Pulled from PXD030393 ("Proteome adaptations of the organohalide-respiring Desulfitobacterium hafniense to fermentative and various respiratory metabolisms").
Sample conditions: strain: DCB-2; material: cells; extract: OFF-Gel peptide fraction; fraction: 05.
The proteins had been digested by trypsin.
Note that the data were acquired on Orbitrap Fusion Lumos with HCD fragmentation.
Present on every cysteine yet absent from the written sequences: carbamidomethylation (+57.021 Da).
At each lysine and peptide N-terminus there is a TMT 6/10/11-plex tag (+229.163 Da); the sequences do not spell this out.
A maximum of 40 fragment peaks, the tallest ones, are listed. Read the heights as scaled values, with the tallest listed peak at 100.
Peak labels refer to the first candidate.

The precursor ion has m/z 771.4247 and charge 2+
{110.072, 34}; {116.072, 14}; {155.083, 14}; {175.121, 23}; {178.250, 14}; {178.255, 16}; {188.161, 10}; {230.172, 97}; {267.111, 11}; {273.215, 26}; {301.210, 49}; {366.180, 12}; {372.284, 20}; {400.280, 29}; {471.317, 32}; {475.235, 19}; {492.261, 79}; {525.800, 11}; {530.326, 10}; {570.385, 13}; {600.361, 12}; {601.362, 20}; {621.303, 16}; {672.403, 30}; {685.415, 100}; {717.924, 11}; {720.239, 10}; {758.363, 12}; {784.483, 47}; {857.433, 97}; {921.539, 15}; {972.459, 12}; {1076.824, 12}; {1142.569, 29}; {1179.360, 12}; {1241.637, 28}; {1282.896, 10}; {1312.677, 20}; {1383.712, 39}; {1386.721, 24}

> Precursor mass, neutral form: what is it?
(m/z − 1.00728) × 2 = 1540.835 Da.

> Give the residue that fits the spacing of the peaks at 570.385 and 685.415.
Difference 115.030, in line with aspartate (D) (residue mass 115.027).

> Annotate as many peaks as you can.
175.12,y(1) +R
492.26,y(4) +GPY
621.30,y(5) +E
758.36,y(6) +H
857.43,y(7) +V
972.46,y(8) +D
1142.57,y(10) +AV
1241.64,y(11) +V
301.21,b(1) +A
400.28,b(2) +V
471.32,b(3) +A
570.39,b(4) +V
685.42,b(5) +D
784.48,b(6) +V
921.54,b(7) +H
525.80,b(8) 2+ +E
475.24,y(4)-NH3
273.22,a(1)
372.28,a(2)
155.08,GP internal
267.11,HE internal
366.18,VHE internal
110.07,imm(H)
230.17,intact tag

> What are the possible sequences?
  AVAVDVHEGPYR | near certain, 99%